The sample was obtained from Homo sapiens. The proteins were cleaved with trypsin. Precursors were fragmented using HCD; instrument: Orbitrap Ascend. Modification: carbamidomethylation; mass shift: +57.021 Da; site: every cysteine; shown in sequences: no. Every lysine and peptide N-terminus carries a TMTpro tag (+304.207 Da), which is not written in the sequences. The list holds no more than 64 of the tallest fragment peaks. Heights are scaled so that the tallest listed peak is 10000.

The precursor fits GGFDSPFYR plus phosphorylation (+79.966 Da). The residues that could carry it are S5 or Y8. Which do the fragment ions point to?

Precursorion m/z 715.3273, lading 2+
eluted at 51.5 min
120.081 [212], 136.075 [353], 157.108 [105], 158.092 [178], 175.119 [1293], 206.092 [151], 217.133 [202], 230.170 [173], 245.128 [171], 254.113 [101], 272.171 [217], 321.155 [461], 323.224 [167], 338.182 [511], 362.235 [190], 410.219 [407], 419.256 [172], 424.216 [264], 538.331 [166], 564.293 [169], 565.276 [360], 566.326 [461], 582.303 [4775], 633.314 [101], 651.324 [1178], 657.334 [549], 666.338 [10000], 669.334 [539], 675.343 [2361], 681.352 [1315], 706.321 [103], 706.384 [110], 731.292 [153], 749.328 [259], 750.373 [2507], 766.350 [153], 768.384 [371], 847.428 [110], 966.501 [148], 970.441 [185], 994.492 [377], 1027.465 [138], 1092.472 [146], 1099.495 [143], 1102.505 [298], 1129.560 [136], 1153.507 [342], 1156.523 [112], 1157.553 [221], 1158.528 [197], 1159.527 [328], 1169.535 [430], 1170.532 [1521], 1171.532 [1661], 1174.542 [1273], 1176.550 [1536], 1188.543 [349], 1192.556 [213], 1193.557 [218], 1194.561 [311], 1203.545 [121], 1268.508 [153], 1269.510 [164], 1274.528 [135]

S5 is the modified position, so the peptide reads GGFDS[Phospho]PFYR. Judged by y2 at 338.182, y4 at 582.303 and b7 at 1092.472, the fit is to S5 and not to Y8.

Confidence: almost certain
Peaks accounted for: 120.081 [Imm-F], 136.075 [Imm-Y], 157.108 [y1-H2O], 158.092 [y1-NH3], 175.119 [y1], 217.133 [int. PF-CO], 245.128 [int. PF], 321.155 [y2-NH3], 338.182 [y2], 362.235 [b1], 419.256 [b2], 538.331 [a3], 564.293 [y4-H2O], 565.276 [y4-NH3], 566.326 [b3], 582.303 [y4], 651.324 [y5-H3PO4], 666.338 [precursor-H3PO4++], 681.352 [b4], 706.321 [precursor-H2O++], 731.292 [y5-H2O], 750.373 [b5-H3PO4], 766.350 [y6-H3PO4], 847.428 [b6-H3PO4], 970.441 [y8-H3PO4], 994.492 [b7-H3PO4], 1092.472 [b7], 1157.553 [b8-H3PO4]